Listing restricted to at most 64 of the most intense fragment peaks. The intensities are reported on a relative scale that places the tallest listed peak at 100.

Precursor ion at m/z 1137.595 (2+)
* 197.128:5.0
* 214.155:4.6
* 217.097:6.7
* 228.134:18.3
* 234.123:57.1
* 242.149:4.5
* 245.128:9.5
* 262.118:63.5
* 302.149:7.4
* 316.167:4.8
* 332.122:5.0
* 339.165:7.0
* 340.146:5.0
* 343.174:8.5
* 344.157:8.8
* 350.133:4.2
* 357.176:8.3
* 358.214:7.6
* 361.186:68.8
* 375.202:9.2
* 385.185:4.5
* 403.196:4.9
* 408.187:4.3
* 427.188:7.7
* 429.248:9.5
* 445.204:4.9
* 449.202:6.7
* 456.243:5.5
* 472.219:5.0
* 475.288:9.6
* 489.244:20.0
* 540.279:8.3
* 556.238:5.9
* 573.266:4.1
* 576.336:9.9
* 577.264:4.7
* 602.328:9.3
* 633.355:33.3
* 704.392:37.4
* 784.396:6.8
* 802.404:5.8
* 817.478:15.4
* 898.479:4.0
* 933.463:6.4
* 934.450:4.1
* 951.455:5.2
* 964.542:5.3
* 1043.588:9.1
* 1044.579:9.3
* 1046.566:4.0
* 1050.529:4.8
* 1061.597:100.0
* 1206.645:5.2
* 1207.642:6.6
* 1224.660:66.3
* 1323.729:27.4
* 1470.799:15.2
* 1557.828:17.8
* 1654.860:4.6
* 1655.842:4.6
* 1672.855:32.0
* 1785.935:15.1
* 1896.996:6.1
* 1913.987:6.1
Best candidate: NFVQIDSFVYPFIAGTNTIK
Conf.: very high
Mods: none
Elemental formula: C108H160N24O30
Monoisotopic mass: 2273.1732 Da
Share of listed intensity explained: 86%
Cleavages seen: 15 of 19
Protein: Larval serum protein 1 gamma chain (Lsp1gamma, P11997)
Location: 603-622
Species: Drosophila melanogaster
Order not shown by the fragments: N1-F2, N17-K20
Fragment ions:
* 1061.597 = y10
* 361.186 = b3
* 1224.660 = y11
* 262.118 = b2
* 234.123 = a2
* 704.392 = y7
* 633.355 = y6
* 1672.855 = y15
* 1323.729 = y12
* 489.244 = b4
* 228.134 = internal VQ
* 1557.828 = y14
* 817.478 = y8
* 1470.799 = y13
* 1785.935 = y16
* 576.336 = y5
* 475.288 = y4
* 245.128 = internal PF
* 429.248 = internal PFIA
* 602.328 = b5
* 1044.579 = y10-NH3
* 375.202 = internal FVQ
* 1043.588 = y10-H2O
* 344.157 = b3-NH3
* 343.174 = b3-H2O
* 357.176 = internal QID
* 358.214 = internal PFI
* 449.202 = internal DSFV
* 1207.642 = y11-NH3
* 1913.987 = y17
* 456.243 = internal VQID
* 964.542 = y9
* 1206.645 = y11-H2O
* 951.455 = b8
* 472.219 = b4-NH3
* 332.122 = internal DSF-H2O
* 1050.529 = b9
* 214.155 = internal QI-CO
* 1655.842 = y15-NH3
* 242.149 = internal QI
* 350.133 = internal DSF

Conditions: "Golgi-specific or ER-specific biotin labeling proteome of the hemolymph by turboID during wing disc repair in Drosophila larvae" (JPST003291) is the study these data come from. The sample was sourced from Drosophila melanogaster. Sample conditions: material: larval hemolymph; genotype: fat body Mgat2-V5-TurboID (Golgi-targeted); treatment: wing disc ablation. Proteolysis was carried out with trypsin. Instrument: Q Exactive; fragmentation: HCD.